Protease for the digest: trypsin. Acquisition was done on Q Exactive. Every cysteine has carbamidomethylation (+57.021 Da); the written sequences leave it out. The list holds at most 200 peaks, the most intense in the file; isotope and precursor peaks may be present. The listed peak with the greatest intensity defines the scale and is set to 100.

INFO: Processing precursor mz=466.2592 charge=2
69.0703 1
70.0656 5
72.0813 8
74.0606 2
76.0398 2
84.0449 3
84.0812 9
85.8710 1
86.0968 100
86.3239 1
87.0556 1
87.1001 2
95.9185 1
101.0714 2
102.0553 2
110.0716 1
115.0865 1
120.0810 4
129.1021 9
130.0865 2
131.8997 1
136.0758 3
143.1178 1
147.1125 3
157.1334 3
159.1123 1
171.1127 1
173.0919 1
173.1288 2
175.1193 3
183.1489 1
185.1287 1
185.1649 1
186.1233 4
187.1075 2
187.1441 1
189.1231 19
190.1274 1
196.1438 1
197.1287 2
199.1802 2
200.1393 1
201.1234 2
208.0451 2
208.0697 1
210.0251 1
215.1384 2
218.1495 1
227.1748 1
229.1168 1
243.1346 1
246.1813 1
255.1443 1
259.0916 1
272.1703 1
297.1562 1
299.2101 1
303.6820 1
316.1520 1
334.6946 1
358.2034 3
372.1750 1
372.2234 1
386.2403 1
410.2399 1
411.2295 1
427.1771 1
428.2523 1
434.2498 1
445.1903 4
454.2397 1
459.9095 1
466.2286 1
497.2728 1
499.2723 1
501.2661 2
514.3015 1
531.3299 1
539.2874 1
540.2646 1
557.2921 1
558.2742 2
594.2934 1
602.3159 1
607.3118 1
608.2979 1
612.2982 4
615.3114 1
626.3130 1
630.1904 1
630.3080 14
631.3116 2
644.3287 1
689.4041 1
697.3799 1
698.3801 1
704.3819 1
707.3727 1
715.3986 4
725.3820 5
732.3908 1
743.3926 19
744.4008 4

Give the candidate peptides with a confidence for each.
GKSVEEILG, very high, 99%

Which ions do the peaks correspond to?
72.0813,imm V
76.0398,y1
84.0449,imm E-H2O
84.0812,imm K-NH3
86.0968,imm L/I
87.1001,imm L/I isotope
102.0553,imm E
159.1123,internal SV-CO
171.1127,y2-H2O
186.1233,b2
187.1075,internal SV
189.1231,y2
190.1274,y2 isotope
199.1802,internal IL-CO
201.1234,internal VE-CO
215.1384,internal EI-CO
227.1748,internal IL
229.1168,internal VE
243.1346,internal EI
255.1443,b3-H2O
259.0916,internal EE
316.1520,internal SVE
372.1750,internal EEI
372.2234,b4
445.1903,internal SVEE
501.2661,b5
602.3159,a6
612.2982,b6-H2O
630.3080,b6
631.3116,b6 isotope
715.3986,a7
725.3820,b7-H2O
743.3926,b7
744.4008,b7 isotope

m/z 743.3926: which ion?
m/z 743.3926 is due to b7, that is, the first 7 residues (GKSVEEI), charge 1+.